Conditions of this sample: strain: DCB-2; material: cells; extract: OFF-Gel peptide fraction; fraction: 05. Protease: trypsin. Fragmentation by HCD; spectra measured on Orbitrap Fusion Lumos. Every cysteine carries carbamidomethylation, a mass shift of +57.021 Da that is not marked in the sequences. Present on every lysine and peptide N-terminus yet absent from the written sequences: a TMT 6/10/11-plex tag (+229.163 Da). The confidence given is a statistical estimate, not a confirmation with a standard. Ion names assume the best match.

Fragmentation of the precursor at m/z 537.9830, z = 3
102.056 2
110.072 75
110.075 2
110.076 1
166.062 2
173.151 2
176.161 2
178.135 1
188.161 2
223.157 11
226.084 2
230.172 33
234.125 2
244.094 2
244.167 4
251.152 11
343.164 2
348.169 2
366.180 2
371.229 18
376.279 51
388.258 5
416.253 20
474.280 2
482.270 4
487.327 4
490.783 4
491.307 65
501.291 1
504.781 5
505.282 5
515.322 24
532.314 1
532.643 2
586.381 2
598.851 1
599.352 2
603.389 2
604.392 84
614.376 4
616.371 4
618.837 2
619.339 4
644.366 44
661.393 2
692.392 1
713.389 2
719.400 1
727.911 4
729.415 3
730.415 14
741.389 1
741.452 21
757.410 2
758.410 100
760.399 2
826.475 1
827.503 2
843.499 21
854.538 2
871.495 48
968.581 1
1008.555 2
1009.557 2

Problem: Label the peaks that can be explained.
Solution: y_1 +K 376.279 | y_2 +D 491.307 | y_3 +L 604.392 | y_4 +H 741.452 | y_4²⁺ 371.229 | y_5 +L 854.538 | y_6 +N 968.581 | y_8²⁺ +VE 598.851 | b_1 +W 416.253 | b_2 +V 515.322 | b_3 +E 644.366 | b_4 +N 758.410 | b_5 +L 871.495 | b_6 +H 1008.555 | b_6²⁺ 504.781 | b_8²⁺ +LD 618.837 | y_2-NH3 474.280 | y_3-H2O 586.381 | b_4-NH3 741.389 | a_1 388.258 | a_2 487.327 | a_3 616.371 | a_4 730.415 | a_5 843.499 | p-NH3³⁺ 532.314 | LH-CO internal 223.157 | EN-H2O internal 226.084 | EN internal 244.094 | LH internal 251.152 | VEN internal 343.164 | HLD internal 366.180 | immonium E 102.056 | immonium H 110.072 | intact tag 230.172 | b_6²⁺ isotope 505.282 | y_8²⁺ isotope 599.352 | b_6 isotope 1009.557

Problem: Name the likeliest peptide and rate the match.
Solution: WVENLHLDK
Estimated probability: 0.99
Alternatives: nothing close

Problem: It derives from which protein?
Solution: Phosphoribulokinase/uridine kinase (Dhaf_3054, B8G016), residues 149 to 157.

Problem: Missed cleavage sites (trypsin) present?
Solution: No missed cleavages.